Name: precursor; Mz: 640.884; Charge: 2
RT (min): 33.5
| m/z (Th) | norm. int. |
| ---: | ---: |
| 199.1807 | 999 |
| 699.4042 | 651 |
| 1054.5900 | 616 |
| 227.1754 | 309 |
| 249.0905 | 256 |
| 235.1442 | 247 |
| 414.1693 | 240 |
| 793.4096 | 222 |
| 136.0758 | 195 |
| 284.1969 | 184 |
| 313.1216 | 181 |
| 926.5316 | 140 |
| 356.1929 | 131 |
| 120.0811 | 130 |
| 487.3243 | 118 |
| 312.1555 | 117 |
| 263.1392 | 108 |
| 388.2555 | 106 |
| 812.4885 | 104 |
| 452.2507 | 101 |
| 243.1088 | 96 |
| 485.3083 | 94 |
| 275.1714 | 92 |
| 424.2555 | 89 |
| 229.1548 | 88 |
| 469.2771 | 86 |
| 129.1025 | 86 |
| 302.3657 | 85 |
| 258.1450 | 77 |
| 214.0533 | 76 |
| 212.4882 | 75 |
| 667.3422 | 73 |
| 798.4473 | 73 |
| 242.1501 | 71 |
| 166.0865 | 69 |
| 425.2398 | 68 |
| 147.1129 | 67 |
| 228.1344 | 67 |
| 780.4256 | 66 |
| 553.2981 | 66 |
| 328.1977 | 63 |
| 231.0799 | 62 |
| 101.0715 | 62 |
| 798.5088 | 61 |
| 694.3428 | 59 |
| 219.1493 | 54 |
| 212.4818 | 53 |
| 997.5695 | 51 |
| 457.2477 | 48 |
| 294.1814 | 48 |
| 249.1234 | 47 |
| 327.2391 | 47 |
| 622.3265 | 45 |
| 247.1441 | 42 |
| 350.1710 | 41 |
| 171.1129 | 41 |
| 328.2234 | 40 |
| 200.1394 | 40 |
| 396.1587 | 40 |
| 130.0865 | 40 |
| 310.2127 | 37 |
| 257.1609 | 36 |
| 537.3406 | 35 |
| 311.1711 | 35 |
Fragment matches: {"101.0715": "imm Q", "129.1025": "y1-H2O", "130.0865": "y1-NH3", "147.1129": "y1", "171.1129": "IG internal", "199.1807": "a2", "200.1394": "NL-CO internal", "227.1754": "b2", "228.1344": "NL internal", "242.1501": "IQ internal", "243.1088": "GAN internal", "257.1609": "y2-H2O", "258.1450": "y2-NH3", "275.1714": "y2", "284.1969": "b3", "312.1555": "PDV internal", "356.1929": "IGAN internal", "388.2555": "y3", "425.2398": "LPDV internal", "452.2507": "b5-NH3", "469.2771": "b5", "487.3243": "y4", "553.2981": "PDVIQ internal", "699.4042": "y6", "812.4885": "y7", "926.5316": "y8", "997.5695": "y9", "1054.5900": "y10"}
Best hit: IIGANLPDVIQK
Conf.: 99%
Modifications: none
Intensity explained: 59%
Backbone bonds with an ion: 9 of 11
Measured neutral mass: 1279.753 Da
Specificity: one end was not made by the enzyme

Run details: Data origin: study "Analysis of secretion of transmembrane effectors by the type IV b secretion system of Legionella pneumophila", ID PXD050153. The origin of the sample is Legionella pneumophila. The protein sample was treated with trypsin for digestion. Instrument: Q Exactive; fragmentation: HCD.